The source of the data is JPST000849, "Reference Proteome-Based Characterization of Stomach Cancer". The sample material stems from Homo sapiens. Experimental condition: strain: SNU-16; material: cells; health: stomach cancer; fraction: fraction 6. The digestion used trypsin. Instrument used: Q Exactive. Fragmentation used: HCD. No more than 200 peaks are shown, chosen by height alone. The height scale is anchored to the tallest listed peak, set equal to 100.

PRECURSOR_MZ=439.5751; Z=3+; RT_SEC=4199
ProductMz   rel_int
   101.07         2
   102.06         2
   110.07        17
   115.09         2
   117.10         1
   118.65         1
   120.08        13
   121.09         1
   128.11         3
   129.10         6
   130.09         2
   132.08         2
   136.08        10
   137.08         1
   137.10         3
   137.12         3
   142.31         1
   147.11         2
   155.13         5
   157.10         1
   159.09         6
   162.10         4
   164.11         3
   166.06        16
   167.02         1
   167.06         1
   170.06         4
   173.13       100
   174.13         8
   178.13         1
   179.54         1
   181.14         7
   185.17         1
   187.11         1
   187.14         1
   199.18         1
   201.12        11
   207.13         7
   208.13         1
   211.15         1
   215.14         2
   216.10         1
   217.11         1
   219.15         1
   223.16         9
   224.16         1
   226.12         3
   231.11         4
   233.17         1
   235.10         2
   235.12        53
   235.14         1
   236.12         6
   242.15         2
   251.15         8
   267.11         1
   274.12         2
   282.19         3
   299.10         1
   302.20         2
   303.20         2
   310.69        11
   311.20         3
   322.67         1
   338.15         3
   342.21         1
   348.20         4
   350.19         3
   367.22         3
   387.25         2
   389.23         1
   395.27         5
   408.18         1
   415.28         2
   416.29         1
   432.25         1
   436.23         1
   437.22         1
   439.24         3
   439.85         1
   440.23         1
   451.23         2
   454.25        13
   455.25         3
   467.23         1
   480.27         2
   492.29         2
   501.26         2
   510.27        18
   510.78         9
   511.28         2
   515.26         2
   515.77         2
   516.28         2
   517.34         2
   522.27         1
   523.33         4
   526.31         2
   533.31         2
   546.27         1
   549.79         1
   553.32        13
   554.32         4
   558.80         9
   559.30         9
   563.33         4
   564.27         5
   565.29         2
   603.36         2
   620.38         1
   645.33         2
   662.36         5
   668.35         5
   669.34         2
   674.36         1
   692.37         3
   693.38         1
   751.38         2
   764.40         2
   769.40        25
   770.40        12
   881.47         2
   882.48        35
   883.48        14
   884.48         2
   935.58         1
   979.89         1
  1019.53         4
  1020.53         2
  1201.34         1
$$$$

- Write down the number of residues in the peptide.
  A total of 11 residues.

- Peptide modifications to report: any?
  Yes, the following: a heavy SILAC label on R11.

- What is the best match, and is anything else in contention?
  SLPHITDVSWR(+6.02) (prob. 0.99)

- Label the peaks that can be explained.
  173.13 a2+; 235.12 int. PH; 882.48 y7+; 769.40 y6+; 510.27 y8++; 110.07 immonium H; 883.48 y7+ 13C; 454.25 y3+; 553.32 y4+; 770.40 y6+ 13C; 201.12 b2+; 510.78 y8++ 13C; 558.80 y9++; 223.16 int. HI-CO; 559.30 y9++ 13C; 251.15 int. HI; 174.13 a2+ 13C; 181.14 y1+; 207.13 int. PH-CO; 236.12 int. PH 13C; 159.09 immonium W; 668.35 y5+; 348.20 int. LPH; 554.32 y4+ 13C; 455.25 y3+ 13C; 367.22 y2+; 164.11 y1-NH3+; 350.19 y2-NH3+; 511.28 y8++ 13C2; 274.12 int. SW; 215.14 int. IT; 764.40 b7+; 884.48 y7+ 13C2; 751.38 y6-H2O+; 501.26 y8-H2O++; 549.79 y9-H2O++; 208.13 int. PH-CO 13C; 187.11 int. VS; 467.23 int. HITD; 437.22 y3-NH3+; 187.14 int. IT-CO; 224.16 int. HI-CO 13C; 211.15 int. LP

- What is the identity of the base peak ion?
  m/z 173.13 is labelled a2+, which refers to the first 2 residues (SL), charge 1+, minus CO.

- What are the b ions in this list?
  b2 and b7.

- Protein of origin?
  COMM domain-containing protein 3 (COMMD3, Q9UBI1), residues 121 to 131.